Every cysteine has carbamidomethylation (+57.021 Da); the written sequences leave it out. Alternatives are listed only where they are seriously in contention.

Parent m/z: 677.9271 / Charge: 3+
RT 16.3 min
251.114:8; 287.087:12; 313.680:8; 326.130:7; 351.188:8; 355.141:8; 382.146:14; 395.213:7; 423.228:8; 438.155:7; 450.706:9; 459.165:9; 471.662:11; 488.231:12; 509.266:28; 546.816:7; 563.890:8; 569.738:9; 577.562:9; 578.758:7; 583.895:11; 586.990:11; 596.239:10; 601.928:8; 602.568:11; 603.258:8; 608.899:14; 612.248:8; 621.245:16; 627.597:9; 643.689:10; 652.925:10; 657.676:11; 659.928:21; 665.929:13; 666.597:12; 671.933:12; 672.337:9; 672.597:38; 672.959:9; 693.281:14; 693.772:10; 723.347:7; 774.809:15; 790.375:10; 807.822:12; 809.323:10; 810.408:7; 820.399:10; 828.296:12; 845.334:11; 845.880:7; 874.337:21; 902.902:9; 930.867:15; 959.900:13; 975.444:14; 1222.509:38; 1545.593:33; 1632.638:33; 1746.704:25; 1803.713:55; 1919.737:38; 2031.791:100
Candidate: GGGGGGGSCYSCGESGHFARD
Conf.: 90%
Modifications: only the fixed ones
Calculated mass: 2030.7595 Da
Precursor error: -0.0 ppm
Intensity explained: 41%
Bonds covered: 9 of 20
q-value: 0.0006
Source protein: Cold shock protein 2 (CSP2, Q41188)
Protein positions: 177-197
Observed mass: 2030.759 Da
Stretches of unproven order: S11-C12, G13-D21
Labelled peaks:
precursor: 2031.791
y17: 1803.713
y11: 1222.509
y13: 1545.593
y14: 1632.638
y16: 1746.704
y18++: 930.867
y12++: 693.281
y9: 975.444
b7-H2O: 382.146
y14-H2O++: 807.822
y9++: 488.231
precursor-H2O+++: 671.933
y15++: 845.334
y8-H2O++: 450.706

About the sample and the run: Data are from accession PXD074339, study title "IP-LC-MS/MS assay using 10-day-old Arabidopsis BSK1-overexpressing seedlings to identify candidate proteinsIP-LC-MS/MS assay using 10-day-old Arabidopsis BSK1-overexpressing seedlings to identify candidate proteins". Source species: Arabidopsis thaliana. The enzyme used for digestion was trypsin. Acquired on timsTOF Pro with CID.